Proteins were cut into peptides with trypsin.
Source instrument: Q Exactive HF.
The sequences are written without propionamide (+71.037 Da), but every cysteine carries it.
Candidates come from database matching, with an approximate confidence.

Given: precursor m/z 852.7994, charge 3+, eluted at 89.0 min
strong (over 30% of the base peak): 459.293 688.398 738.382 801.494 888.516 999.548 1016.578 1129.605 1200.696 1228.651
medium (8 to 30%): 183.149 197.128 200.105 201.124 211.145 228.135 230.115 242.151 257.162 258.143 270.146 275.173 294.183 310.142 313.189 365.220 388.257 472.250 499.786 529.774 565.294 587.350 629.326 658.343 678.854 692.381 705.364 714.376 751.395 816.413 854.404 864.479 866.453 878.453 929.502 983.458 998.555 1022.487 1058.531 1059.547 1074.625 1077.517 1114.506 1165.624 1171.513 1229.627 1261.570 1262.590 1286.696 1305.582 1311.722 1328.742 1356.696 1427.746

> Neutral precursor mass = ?
2555.376 Da, from (m/z − 1.00728) × 3.

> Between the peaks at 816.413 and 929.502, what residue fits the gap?
Measured gap 113.089 versus residue mass 113.084: a match to leucine or isoleucine (L/I).

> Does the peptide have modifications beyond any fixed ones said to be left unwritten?
No, none to report.

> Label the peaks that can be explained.
- internal QA, 200.105
- internal SI, 201.124
- internal VQ, 228.135
- internal TQ, 230.115
- internal IQ, 242.151
- y(2)-H2O, 257.162
- y(2)-NH3, 258.143
- y(2), 275.173
- y(5)^2+, 294.183
- internal QAI, 313.189
- y(3), 388.257
- y(4), 459.293
- y(9)-H2O^2+, 499.786
- b(10)^2+, 529.774
- b(11)^2+, 565.294
- y(5), 587.350
- b(6), 658.343
- b(13)^2+, 678.854
- y(6), 688.398
- b(14)-H2O^2+, 705.364
- b(14)^2+, 714.376
- y(7), 801.494
- b(8), 816.413
- b(17)^2+, 878.453
- y(8), 888.516
- b(9), 929.502
- y(9)-H2O, 998.555
- y(9)-NH3, 999.548
- y(9), 1016.578
- b(10), 1058.531
- y(11), 1200.696
- b(12), 1228.651
- y(12)-NH3, 1311.722
- y(12), 1328.742
- b(13), 1356.696
- b(14), 1427.746

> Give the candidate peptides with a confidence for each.
TKEEVAGTLEAVQAIQSITQALQK
Certainty: near certain

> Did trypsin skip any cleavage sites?
1, located after K2.

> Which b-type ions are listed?
b6, b8, b9, b10, b11, b12, b13, b14 and b17.

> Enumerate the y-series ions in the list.
y2, y3, y4, y5, y6, y7, y8, y9, y11 and y12.

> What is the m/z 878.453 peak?
You are looking at b(17)^2+ at m/z 878.453, which corresponds to the first 17 residues (TKEEVAGTLEAVQAIQS), charge 2+.